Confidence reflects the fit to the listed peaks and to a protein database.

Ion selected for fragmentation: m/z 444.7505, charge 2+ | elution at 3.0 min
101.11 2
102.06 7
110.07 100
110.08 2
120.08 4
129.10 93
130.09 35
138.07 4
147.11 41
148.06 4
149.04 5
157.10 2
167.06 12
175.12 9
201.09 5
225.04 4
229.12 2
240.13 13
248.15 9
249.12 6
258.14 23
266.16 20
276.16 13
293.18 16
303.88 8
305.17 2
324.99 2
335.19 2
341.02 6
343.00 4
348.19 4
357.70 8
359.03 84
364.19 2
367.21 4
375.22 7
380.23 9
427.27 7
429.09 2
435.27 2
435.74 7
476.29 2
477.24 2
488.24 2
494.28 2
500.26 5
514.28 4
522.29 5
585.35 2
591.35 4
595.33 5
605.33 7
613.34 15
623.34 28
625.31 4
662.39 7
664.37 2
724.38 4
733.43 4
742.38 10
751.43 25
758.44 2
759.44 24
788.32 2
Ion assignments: {"147.11": "y1 +K", "276.16": "y2 +E", "375.22": "y3 +V", "522.29": "y4 +F", "623.34": "y5 +T", "751.43": "y6 +K", "266.16": "b2 +HK", "367.21": "b3 +T", "514.28": "b4 +F", "613.34": "b5 +V", "742.38": "b6 +E", "129.10": "y1-H2O", "130.09": "y1-NH3", "258.14": "y2-H2O", "605.33": "y5-H2O", "733.43": "y6-H2O", "248.15": "b2-H2O", "595.33": "b5-H2O", "724.38": "b6-H2O", "585.35": "a5", "435.74": "precursor-H2O 2+", "229.12": "internal VE", "249.12": "internal TF", "348.19": "internal TFV", "476.29": "internal KTFV", "477.24": "internal TFVE", "101.11": "imm. K", "102.06": "imm. E", "110.07": "imm. H", "120.08": "imm. F"}
Top candidate: HKTFVEK (99%)
Elemental formula: C41H65N11O11
Mass error: -0.1 ppm
Bonds covered: 6 of 6
Species: Homo sapiens
Precursor neutral mass: 887.486 Da
Order taken from the database: none

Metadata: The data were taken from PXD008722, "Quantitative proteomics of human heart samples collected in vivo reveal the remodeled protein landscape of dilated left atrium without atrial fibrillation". This sample is of Homo sapiens origin. Digestion protease: trypsin. Tandem mass spectra were obtained on Q Exactive by means of HCD fragmentation.